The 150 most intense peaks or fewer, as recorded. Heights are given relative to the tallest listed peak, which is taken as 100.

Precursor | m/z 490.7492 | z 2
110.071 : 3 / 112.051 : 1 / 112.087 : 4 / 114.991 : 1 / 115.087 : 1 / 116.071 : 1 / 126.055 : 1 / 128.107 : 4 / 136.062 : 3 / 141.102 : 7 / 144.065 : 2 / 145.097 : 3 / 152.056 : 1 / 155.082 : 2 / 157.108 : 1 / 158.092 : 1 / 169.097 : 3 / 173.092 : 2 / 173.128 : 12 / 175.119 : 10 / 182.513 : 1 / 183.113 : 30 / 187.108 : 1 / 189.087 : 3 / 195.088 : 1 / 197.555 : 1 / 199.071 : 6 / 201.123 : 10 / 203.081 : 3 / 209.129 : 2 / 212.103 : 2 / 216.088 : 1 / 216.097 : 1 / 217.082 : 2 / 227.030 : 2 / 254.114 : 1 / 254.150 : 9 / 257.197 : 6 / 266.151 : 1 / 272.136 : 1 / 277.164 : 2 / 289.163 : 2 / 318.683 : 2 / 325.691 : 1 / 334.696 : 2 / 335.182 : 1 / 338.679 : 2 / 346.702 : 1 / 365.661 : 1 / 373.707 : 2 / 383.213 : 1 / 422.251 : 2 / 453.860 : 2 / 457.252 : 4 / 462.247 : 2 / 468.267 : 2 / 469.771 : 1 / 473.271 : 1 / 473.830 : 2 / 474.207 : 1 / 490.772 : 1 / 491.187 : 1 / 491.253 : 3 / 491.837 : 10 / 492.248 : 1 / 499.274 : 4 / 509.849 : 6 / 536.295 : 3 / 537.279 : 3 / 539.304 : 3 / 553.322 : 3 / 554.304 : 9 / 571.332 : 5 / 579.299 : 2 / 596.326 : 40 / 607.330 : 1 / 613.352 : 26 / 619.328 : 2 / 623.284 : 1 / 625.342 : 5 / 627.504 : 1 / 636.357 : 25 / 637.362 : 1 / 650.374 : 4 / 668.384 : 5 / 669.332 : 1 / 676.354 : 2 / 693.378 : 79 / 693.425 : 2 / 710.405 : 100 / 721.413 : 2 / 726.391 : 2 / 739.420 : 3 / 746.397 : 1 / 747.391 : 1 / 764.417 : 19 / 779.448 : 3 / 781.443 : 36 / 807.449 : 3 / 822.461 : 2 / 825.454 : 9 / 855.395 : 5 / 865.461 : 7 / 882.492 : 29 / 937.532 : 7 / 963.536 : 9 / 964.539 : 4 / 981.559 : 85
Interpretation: DTQPAGHVR
Certainty: 90%
Modified residues: none; Molecular formula: C40H65N15O14; Monoisotopic mass: 979.4835 Da; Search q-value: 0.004; Protein's organism: Homo sapiens; Residues the ladder does not order: G6-V8
Peaks accounted for:
| m/z | ion |
|---|---|
| 110.071 | imm(H) |
| 112.087 | imm(R-NH3) |
| 157.108 | y1-H2O+ |
| 158.092 | y1-NH3+ |
| 175.119 | y1+ |
| 189.087 | a2+ |
| 199.071 | b2-H2O+ |
| 217.082 | b2+ |
| 318.683 | y6++ |
| 468.267 | y4+ |
| 539.304 | y5+ |
| 619.328 | y6-NH3+ |
| 636.357 | y6+ |
| 637.362 | y6+ isotope |
| 747.391 | y7-NH3+ |
| 764.417 | y7+ |
| 865.461 | y8+ |

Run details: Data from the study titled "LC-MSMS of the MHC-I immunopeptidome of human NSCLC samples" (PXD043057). Species: Homo sapiens. Take into account that no protease digestion was applied to these peptides. For these measurements the instrument was orbitrap.